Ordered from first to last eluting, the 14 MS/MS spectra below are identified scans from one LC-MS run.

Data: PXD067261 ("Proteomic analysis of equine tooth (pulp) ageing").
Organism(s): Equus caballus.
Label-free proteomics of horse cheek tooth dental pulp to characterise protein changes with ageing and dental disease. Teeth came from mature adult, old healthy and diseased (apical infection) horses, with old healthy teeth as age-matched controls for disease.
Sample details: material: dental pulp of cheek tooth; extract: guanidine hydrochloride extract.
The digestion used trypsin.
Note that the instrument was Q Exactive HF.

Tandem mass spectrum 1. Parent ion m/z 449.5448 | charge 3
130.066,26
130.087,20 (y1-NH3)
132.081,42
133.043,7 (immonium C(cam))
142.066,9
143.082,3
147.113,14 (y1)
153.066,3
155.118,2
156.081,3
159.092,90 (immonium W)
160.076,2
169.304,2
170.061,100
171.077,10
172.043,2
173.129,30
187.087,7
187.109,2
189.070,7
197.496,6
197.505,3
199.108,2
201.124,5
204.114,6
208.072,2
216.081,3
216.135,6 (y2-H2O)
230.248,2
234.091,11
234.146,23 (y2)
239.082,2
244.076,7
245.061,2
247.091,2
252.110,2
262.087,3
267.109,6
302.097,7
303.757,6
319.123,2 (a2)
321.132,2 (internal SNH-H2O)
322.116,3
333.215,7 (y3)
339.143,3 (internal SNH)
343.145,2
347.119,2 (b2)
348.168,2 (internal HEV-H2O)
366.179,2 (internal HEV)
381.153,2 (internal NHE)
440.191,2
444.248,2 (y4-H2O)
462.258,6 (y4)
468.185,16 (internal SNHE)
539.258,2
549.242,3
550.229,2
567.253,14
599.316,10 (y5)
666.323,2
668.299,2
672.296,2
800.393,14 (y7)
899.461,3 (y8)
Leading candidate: WC[Carbamidomethyl]TVSNHEVSK
Certainty: 0.99
Modified residues: carbamidomethylation on C2
Chemical formula: C57H87N17O19S
Precursor mass error: +3.0 ppm
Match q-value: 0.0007
Residues whose order the peaks leave open: W1-C2, S5-N6

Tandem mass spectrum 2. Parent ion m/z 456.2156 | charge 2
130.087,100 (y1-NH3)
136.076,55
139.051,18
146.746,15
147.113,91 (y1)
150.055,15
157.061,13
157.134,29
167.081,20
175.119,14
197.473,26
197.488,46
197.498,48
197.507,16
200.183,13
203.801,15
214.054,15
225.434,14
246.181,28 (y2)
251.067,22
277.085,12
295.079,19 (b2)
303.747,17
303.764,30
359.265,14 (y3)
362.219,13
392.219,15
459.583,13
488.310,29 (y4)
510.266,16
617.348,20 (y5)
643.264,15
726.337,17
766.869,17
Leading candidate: M[Oxidation]M[Oxidation]EEIVK
Certainty: 0.99
Modified residues: oxidation on M1 and oxidation on M2
Chemical formula: C37H66N8O14S2
Precursor mass error: +2.9 ppm
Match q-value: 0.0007
Protein match: Fibrinogen gamma chain (FGG, F6W2Y1)
Species: Equus caballus
Residues whose order the peaks leave open: none

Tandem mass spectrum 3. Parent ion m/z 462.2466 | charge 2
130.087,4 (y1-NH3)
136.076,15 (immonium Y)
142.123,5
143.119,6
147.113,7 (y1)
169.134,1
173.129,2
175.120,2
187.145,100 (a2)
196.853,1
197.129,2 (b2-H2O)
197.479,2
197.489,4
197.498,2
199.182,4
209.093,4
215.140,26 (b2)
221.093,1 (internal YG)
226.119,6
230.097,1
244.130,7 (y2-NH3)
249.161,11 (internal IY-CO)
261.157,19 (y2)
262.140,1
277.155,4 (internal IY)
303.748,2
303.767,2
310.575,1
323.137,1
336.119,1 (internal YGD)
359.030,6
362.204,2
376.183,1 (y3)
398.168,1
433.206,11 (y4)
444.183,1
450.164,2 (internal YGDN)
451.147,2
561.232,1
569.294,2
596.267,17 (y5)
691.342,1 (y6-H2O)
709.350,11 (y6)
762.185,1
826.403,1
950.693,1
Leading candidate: TLIYGDNK
Certainty: 0.99
Modified residues: none
Chemical formula: C41H66N10O14
Precursor mass error: +2.9 ppm
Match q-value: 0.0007
Protein match: Immmunoglobulin lambda light chain variable region (IGL, A0A0A1E470)
Species: Equus caballus
Residues whose order the peaks leave open: T1-L2

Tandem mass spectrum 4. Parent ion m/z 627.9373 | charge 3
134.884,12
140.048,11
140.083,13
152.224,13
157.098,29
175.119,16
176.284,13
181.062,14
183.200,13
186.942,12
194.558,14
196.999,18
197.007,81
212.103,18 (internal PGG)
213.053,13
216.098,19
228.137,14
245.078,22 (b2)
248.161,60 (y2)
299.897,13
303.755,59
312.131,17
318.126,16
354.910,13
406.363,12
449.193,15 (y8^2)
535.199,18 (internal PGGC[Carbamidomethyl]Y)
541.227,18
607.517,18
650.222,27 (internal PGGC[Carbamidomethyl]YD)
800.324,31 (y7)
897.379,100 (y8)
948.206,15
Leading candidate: EDLNSQNPSPGGC[Carbamidomethyl]YDTK
Certainty: 0.90
Modified residues: carbamidomethylation on C13
Chemical formula: C76H116N22O32S
Precursor mass error: +2.9 ppm
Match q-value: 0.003
Protein match: Phospholipase B-like (PLBD1, A0A9L0S1D6)
Species: Equus caballus
Residues whose order the peaks leave open: E1-D2, L3-S9, G11-D15, T16-K17

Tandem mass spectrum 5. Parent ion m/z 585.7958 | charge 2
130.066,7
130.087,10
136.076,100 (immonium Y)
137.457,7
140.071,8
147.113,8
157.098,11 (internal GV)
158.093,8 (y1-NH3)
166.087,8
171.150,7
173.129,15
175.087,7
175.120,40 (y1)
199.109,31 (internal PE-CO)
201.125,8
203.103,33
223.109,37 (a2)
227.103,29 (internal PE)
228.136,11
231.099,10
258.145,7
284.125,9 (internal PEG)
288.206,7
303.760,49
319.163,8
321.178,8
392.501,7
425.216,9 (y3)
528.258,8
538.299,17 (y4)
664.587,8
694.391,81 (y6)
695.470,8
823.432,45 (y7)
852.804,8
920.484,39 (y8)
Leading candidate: YSPEGVLYSR
Certainty: 0.99
Modified residues: none
Chemical formula: C53H79N13O17
Precursor mass error: +4.6 ppm
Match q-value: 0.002
Residues whose order the peaks leave open: Y1-S2, G5-V6, Y8-S9

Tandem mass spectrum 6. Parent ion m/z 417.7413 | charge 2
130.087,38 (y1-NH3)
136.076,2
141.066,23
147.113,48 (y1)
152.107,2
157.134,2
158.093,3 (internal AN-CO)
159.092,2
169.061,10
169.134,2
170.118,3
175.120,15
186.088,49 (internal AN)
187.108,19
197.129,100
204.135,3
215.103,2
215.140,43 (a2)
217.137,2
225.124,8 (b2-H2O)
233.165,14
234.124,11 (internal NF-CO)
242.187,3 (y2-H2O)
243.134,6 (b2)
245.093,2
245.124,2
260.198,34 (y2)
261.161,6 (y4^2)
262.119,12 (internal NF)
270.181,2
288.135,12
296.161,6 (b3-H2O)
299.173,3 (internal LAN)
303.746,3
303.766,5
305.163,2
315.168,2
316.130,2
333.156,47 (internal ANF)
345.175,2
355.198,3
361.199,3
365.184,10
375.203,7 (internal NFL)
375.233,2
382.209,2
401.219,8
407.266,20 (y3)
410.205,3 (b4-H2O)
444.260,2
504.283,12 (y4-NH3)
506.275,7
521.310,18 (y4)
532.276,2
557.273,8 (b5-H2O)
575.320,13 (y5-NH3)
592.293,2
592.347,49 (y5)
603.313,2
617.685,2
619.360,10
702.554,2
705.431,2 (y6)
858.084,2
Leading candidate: ELANFLK
Certainty: 0.99
Modified residues: none
Chemical formula: C39H63N9O11
Precursor mass error: +4.0 ppm
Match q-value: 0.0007
Protein match: Protein S100-A9 (S100A9, A0A9L0SP56)
Species: Equus caballus
Residues whose order the peaks leave open: none

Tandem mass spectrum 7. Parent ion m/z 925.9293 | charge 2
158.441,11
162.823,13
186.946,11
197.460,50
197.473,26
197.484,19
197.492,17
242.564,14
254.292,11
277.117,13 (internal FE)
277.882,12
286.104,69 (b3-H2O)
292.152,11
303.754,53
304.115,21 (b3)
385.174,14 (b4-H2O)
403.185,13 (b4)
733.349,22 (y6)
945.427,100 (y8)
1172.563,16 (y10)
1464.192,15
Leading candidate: DSTVFENLPDEADRDK
Certainty: 0.90
Modified residues: none
Chemical formula: C77H119N21O32
Precursor mass error: +6.0 ppm
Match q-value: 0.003
Protein match: Lactotransferrin (LTF, O77811)
Species: Equus caballus
Residues whose order the peaks leave open: D1-T3, F5-E6, N7-L8, P9-D10, E11-K16

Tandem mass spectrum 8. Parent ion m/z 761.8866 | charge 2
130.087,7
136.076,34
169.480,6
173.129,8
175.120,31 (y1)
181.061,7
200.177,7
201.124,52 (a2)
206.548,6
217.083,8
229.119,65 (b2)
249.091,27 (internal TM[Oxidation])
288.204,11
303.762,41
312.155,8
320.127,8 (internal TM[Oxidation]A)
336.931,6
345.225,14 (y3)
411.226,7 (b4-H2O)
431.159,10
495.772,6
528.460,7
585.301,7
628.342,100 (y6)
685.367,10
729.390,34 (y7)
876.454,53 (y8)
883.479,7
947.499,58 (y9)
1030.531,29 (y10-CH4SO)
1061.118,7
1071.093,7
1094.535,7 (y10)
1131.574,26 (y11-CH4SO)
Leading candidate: VEVTM[Oxidation]AFTPGEVAR
Certainty: 0.99
Modified residues: oxidation on M5
Chemical formula: C66H107N17O22S
Precursor mass error: +5.9 ppm
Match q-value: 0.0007
Protein match: Integrin subunit alpha M (ITGAM, F7ASK6)
Species: Equus caballus
Residues whose order the peaks leave open: V1-E2, V3-T4, P9-E11, V12-A13

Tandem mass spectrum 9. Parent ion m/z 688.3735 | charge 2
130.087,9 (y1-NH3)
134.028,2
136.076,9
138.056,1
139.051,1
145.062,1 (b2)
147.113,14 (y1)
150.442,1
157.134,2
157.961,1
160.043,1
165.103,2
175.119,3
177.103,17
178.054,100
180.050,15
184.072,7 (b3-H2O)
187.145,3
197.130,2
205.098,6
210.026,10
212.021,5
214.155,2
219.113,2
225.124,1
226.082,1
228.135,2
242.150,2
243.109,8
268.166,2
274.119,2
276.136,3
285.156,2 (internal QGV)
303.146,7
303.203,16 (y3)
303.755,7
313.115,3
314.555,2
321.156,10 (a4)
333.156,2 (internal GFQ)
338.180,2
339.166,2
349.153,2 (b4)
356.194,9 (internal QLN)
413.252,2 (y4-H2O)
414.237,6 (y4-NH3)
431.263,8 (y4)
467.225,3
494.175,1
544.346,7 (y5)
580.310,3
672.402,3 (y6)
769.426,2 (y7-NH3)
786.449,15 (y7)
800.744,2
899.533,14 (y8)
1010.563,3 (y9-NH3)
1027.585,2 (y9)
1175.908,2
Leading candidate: GSGFQLNQLQGVK
Certainty: 0.99
Modified residues: none
Chemical formula: C60H98N18O19
Precursor mass error: +5.0 ppm
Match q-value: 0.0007
Protein match: Lactotransferrin (LTF, O77811)
Species: Equus caballus
Residues whose order the peaks leave open: G1-S2, G3-F4, G11-V12

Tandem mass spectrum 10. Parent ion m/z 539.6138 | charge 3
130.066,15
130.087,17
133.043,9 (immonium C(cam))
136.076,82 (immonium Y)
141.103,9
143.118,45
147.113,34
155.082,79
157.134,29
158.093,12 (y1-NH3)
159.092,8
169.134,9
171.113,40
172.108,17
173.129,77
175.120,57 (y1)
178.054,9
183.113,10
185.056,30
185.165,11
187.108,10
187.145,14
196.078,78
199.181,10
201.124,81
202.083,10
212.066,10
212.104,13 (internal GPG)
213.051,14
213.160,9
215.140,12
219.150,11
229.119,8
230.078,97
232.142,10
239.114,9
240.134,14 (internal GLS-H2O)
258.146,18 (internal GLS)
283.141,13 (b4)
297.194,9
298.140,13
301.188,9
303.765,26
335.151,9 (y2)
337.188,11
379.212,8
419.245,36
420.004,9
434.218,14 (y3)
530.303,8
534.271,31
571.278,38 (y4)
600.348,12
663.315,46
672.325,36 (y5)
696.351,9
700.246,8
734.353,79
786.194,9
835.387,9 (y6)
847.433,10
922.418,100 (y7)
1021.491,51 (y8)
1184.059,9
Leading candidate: AGPGLSIVSYTHVC[Carbamidomethyl]R
Certainty: 0.99
Modified residues: carbamidomethylation on C14
Chemical formula: C70H113N21O21S
Precursor mass error: +3.4 ppm
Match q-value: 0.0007
Residues whose order the peaks leave open: A1-G4, L5-I7
Further peaks fit a co-eluting peptide: DNLAEDIMR (2+), giving b2 at 230.08 | y3 at 419.25 | y4 at 534.27 | y5 at 663.32 | y6 at 734.35 | y7 at 847.43

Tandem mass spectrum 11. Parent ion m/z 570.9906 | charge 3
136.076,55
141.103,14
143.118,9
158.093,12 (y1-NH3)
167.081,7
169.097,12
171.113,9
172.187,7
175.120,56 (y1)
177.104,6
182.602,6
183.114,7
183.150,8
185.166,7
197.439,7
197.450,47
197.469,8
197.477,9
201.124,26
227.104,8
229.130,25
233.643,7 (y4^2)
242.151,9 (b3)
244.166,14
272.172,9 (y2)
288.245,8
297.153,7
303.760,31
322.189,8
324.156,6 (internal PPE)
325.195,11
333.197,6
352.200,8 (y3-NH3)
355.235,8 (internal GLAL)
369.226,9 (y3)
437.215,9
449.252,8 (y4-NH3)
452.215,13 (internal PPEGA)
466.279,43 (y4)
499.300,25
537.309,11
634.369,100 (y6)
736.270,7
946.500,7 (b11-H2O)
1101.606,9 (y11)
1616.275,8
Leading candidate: AGLALSPPEGALPAPPPR
Certainty: 0.90
Modified residues: none
Chemical formula: C78H127N21O22
Precursor mass error: +2.1 ppm
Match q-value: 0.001
Protein match: V-type proton ATPase subunit a (TCIRG1, F6T0R5)
Species: Equus caballus
Residues whose order the peaks leave open: A1-L3, A4-P7, P8-L12, P13-A14

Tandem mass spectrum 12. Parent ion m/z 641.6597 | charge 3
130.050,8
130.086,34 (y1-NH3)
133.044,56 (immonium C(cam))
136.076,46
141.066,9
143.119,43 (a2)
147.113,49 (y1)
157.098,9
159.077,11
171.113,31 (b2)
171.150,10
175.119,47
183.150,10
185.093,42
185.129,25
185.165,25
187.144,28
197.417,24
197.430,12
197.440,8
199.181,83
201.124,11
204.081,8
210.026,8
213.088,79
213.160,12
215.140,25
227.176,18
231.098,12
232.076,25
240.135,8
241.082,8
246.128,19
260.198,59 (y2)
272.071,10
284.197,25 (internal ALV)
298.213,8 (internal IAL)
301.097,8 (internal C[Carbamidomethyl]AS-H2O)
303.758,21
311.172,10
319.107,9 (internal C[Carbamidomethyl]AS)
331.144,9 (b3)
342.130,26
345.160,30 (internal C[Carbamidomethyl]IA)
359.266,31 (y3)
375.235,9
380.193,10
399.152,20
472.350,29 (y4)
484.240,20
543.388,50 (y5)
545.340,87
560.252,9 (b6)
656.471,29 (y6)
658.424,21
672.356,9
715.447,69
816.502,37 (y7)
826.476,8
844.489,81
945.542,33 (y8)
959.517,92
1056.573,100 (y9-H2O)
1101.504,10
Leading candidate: VAC[Carbamidomethyl]ASASTTEEC[Carbamidomethyl]IALVLK
Certainty: 0.99
Modified residues: carbamidomethylation on C3 and carbamidomethylation on C12
Chemical formula: C80H139N21O29S2
Precursor mass error: +4.3 ppm
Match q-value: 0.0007
Protein match: Lactotransferrin (LTF, O77811)
Species: Equus caballus
Residues whose order the peaks leave open: V1-A2, A4-A6, S7-E10
Further peaks fit a co-eluting peptide: LLPDEGLGLSIR (2+), giving y1 at 175.12 | b2 at 227.18 | y3 at 375.24 | y5 at 545.34 | y6 at 658.42 | y7 at 715.45 | y8 at 844.49 | y9 at 959.52

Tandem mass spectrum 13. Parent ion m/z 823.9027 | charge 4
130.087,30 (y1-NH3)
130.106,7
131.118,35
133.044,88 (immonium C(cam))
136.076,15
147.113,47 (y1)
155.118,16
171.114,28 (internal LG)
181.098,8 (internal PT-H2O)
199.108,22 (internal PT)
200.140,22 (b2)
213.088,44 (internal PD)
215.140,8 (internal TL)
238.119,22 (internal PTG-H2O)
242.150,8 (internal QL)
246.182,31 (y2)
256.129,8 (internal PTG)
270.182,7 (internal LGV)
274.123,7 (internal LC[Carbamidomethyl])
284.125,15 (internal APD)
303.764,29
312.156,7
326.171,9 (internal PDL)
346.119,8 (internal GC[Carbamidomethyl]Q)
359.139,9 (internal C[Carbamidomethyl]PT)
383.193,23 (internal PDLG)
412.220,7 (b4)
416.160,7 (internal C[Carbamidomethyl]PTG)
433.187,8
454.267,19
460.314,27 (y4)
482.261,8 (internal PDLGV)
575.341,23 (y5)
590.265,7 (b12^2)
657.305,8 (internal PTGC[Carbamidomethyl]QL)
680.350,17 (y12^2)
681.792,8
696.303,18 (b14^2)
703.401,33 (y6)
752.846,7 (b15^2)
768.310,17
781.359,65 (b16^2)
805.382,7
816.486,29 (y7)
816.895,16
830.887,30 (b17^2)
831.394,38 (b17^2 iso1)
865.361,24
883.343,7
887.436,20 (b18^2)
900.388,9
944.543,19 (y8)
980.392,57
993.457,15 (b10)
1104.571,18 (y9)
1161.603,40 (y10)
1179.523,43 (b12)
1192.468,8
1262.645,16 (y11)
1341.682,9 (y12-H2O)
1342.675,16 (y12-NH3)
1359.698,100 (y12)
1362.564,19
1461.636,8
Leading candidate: KAPDAGGC[Carbamidomethyl]VHADPDLGVLC[Carbamidomethyl]PTGC[Carbamidomethyl]QLQDTLVK
Certainty: 0.99
Modified residues: carbamidomethylation on C8, carbamidomethylation on C19 and carbamidomethylation on C23
Chemical formula: C138H226N40O47S3
Precursor mass error: +4.0 ppm
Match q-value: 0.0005
Protein match: Fibrinogen beta chain (FGB, F6PH38)
Species: Equus caballus
Residues whose order the peaks leave open: K1-A2, P3-D4, A5-H10, A11-D12, P13-D14, T28-L29

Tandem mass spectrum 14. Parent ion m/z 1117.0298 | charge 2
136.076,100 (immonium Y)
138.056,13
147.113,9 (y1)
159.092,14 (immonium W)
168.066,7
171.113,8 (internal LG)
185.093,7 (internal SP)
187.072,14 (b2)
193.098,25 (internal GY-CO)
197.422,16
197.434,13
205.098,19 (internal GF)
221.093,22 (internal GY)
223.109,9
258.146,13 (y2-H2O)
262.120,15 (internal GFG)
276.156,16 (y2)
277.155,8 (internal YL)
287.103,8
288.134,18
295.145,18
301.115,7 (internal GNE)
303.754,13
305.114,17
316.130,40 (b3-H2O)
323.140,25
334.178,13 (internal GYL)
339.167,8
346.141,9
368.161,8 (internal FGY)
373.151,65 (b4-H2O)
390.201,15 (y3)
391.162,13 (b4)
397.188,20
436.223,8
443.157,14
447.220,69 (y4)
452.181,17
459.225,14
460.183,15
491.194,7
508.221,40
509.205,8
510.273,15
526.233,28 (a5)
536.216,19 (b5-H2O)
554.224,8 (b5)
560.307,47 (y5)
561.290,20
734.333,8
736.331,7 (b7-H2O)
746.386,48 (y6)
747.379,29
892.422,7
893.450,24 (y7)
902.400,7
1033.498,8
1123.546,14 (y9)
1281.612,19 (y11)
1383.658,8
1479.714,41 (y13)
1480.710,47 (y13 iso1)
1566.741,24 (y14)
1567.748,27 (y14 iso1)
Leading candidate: EGFGYLSPTGTTEFWLGNEK
Certainty: 0.99
Modified residues: none
Chemical formula: C103H145N23O33
Precursor mass error: +3.4 ppm
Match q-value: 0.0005
Protein match: Fibrinogen gamma chain (FGG, F6W2Y1)
Species: Equus caballus
Residues whose order the peaks leave open: E1-G2, F3-G4, P8-T9, G10-T11, T12-E13